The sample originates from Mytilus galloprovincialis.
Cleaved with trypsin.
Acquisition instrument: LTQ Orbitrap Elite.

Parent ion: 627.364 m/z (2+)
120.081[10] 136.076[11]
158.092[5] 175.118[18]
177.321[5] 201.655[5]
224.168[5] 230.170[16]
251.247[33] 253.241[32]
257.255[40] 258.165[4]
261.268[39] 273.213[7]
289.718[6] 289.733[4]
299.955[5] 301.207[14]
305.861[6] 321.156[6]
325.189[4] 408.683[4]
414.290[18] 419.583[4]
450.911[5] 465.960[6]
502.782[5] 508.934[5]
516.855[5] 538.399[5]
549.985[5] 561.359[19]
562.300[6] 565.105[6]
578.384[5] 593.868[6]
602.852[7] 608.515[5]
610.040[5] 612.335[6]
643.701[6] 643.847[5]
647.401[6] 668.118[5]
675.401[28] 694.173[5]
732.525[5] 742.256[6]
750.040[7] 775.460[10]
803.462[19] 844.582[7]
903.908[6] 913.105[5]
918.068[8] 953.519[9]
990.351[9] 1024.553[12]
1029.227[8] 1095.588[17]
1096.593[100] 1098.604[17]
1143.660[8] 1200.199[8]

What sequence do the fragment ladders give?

With a charge of 2+, the precursor at m/z 627.364 amounts to 1252.713 Da as a neutral molecule.

b ladder as read from the N-terminus, with a proton (1.007) as the base:
b1 301.207: +300.200 = A with the terminal +229.16
b2 414.290: +113.083 = L/I
b3 561.359: +147.069 = F
b4 675.401: +114.042 = N
b5 803.462: +128.061 = Q
MH+ - H2O - last b ion: 432.25 = an unassigned stretch

Together the steps give (tmt)-ALFNQ[gap 432.25], with each open stretch written as its mass. Mass does not tell L from I, so L stands for either.

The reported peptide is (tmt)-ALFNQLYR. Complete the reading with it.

LYR accounts for the 432.25 gap (calc. 432.249).
Total: 1252.713 Da calculated, 1252.713 Da from the precursor.

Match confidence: confident, 99%
Labelled peaks:
* 175.118 = y1
* 953.519 = y7
* 301.207 = b1
* 414.290 = b2
* 561.359 = b3
* 675.401 = b4
* 803.462 = b5
* 158.092 = y1-NH3
* 321.156 = y2-NH3
* 562.300 = y4-NH3
* 273.213 = a1
* 775.460 = a5
* 120.081 = immonium F
* 136.076 = immonium Y
* 230.170 = whole tag